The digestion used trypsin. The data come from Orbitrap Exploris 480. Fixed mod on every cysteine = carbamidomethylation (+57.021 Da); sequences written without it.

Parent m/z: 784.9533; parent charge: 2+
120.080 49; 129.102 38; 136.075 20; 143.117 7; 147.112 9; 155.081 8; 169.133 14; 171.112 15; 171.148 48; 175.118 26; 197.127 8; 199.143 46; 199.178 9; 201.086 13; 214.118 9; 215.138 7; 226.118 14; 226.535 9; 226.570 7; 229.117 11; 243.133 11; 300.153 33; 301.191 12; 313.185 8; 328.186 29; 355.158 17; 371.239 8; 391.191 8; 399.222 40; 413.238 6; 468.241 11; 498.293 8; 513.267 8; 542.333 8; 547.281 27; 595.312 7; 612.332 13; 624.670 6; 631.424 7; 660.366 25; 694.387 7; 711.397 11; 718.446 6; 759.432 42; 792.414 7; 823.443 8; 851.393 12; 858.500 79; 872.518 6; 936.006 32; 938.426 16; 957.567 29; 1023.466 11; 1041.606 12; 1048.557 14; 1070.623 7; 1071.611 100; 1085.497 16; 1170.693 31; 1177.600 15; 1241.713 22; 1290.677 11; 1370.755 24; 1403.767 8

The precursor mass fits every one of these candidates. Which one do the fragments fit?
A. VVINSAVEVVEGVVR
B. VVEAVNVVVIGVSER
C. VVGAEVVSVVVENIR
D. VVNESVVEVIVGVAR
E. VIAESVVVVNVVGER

B: VVEAVNVVVIGVSER. Ion types: b and y; matched: 3 for A, 16 for B, 3 for C, 4 for D and 2 for E.

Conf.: 0.99
Peak assignments: 143.117 [AV-CO internal]; 171.112 [AV internal]; 171.148 [a2]; 175.118 [y1]; 199.143 [b2]; 201.086 [EA internal]; 214.118 [VN internal]; 229.117 [VE internal]; 300.153 [VEA internal]; 313.185 [VNV internal]; 328.186 [b3]; 391.191 [y3]; 399.222 [b4]; 498.293 [b5]; 547.281 [y5]; 595.312 [b6-NH3]; 612.332 [b6]; 660.366 [y6]; 711.397 [b7]; 759.432 [y7]; 858.500 [y8]; 957.567 [y9]; 1071.611 [y10]; 1241.713 [y12]; 1370.755 [y13]